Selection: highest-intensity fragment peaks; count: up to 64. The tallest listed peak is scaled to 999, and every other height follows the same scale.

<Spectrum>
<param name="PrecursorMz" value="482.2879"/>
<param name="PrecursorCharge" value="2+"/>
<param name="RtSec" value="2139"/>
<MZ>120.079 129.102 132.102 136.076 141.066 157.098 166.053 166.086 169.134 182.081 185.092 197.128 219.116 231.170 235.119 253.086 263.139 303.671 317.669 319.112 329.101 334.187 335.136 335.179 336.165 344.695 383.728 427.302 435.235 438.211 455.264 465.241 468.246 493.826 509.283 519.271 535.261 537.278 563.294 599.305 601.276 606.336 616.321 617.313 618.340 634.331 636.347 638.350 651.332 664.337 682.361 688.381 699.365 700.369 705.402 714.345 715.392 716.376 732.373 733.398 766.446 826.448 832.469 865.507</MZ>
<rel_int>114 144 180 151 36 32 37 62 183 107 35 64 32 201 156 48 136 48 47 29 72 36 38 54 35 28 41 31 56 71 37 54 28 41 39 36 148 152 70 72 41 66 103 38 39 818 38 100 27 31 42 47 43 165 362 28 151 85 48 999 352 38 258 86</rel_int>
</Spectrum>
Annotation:
* 132.102 = y1
* 231.170 = y2
* 197.128 = b2
* 334.187 = b3
* 435.235 = b4
* 563.294 = b5
* 634.331 = b6
* 317.669 = b6(2+)
* 733.398 = b7
* 832.469 = b8
* 616.321 = b6-H2O
* 715.392 = b7-H2O
* 716.376 = b7-NH3
* 169.134 = a2
* 606.336 = a6
* 705.402 = a7
* 235.119 = int PH
* 336.165 = int PHT
* 438.211 = int HTQA
* 535.261 = int PHTQA
Call: VPHTQAVVL (prob. 99%)
Theoretical neutral mass: 962.5549 Da
Precursor error: +6.6 ppm
Matched intensity: 59%
Bonds covered: 7 of 8
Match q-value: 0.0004
Observed mass: 962.561 Da

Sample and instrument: Material from Homo sapiens was analysed. Sample details: strain: C1R.B*35:01; material: B-lymphoblastoid cells; genotype: transfected with HLA-B*35:01; treatment: uninfected; extract: HLA class I peptides immunopurified with W6/32 antibody; fraction: pool 6. The experiment did not involve protease digestion of the sample. The peptides were measured on Q Exactive.